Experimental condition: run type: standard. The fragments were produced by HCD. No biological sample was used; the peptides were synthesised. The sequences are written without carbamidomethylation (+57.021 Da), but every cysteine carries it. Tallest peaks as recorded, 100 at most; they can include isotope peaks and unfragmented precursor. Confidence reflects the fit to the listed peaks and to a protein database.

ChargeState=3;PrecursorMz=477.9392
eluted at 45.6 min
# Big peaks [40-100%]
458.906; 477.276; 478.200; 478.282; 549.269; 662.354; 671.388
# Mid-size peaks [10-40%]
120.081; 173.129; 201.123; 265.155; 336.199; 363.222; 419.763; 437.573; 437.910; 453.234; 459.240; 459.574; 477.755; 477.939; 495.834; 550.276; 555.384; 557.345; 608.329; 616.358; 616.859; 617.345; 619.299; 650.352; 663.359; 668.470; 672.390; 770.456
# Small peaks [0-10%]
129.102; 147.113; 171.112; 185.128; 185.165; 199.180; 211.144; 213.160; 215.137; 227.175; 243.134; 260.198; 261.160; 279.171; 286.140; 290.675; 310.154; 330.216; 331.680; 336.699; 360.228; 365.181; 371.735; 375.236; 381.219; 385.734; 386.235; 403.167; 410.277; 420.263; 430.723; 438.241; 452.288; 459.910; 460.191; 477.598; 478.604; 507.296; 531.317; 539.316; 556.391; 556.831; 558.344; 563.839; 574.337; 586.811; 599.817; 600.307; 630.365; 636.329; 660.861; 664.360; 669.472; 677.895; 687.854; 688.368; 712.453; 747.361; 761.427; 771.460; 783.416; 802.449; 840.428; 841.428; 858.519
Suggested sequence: KPALFNVLCEIK (confident)
Formula: C66H110N16O17S
Calculated mass: 1430.7956 Da
Bonds covered: 7 of 11
Assignments: 120.081 [imm. F]; 129.102 [y1-H2O]; 147.113 [y1]; 260.198 [y2]; 279.171 [b5^2]; 331.680 [y5^2]; 336.199 [b6^2]; 336.699 [b6^2 M+1]; 381.219 [y6^2]; 385.734 [b7^2]; 386.235 [b7^2 M+1]; 403.167 [LCE internal]; 410.277 [b4]; 477.939 [precursor^3]; 549.269 [y4]; 550.276 [y4 M+1]; 557.345 [b5]; 558.344 [b5 M+1]; 586.811 [b10^2]; 662.354 [y5]; 663.359 [y5 M+1]; 664.360 [y5 M+2]; 671.388 [b6]; 672.390 [b6 M+1]; 761.427 [y6]; 770.456 [b7]; 771.460 [b7 M+1]